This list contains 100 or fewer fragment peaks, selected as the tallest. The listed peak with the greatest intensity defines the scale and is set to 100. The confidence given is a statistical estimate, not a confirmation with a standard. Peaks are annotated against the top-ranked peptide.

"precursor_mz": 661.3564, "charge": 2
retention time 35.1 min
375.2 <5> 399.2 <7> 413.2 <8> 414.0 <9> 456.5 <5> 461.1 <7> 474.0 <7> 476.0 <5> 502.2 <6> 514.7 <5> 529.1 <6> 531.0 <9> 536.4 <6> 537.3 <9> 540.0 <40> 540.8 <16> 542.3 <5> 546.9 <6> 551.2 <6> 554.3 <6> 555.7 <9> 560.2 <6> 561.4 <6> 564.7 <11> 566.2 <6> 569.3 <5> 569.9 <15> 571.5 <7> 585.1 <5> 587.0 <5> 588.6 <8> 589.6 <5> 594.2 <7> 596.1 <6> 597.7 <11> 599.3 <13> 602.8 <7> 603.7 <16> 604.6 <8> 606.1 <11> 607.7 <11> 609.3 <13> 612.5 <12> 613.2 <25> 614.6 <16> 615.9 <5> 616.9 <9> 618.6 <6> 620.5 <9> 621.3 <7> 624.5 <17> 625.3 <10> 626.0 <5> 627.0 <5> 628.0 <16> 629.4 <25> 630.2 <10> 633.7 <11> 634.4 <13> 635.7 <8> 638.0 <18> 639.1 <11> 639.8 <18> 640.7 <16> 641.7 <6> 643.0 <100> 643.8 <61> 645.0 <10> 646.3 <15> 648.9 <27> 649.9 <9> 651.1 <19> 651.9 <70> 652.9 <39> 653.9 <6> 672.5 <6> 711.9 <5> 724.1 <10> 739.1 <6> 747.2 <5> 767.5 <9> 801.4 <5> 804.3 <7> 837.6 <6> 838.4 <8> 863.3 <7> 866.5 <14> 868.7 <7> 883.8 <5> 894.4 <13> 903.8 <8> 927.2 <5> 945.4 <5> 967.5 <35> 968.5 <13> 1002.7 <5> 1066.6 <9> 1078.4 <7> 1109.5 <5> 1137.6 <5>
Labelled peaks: 537.3 b6-H2O | 621.3 y5-H2O | 651.9 prec-H2O++ | 767.5 y6 | 866.5 y7 | 967.5 y8 | 968.5 y8 13C | 1066.6 y9 | 1137.6 y10
Rank 1: AIAVTVQEM[+31.9898]VTK (85%); anything else (15%)
Molecular formula: C56H100N14O20S; Calculated mass: 1320.6959 Da; Mass error: +1.8 ppm; Share of listed intensity explained: 14%; Backbone bonds with an ion: 5 of 11; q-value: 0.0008; Source protein: Talin-1 (TLN1, Q9Y490); Observed mass: 1320.698 Da; Stretches of unproven order: A1-I2, Q7-K12

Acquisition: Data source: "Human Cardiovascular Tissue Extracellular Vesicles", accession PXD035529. The sample: organism: Homo sapiens; material: carotid artery tissue extracellular vesicles. Digestion of the proteins employed trypsin. The fragmentation method was CID, and the measurements were made on Orbitrap Fusion Lumos. The fragment scans are low resolution (about ±0.5 m/z).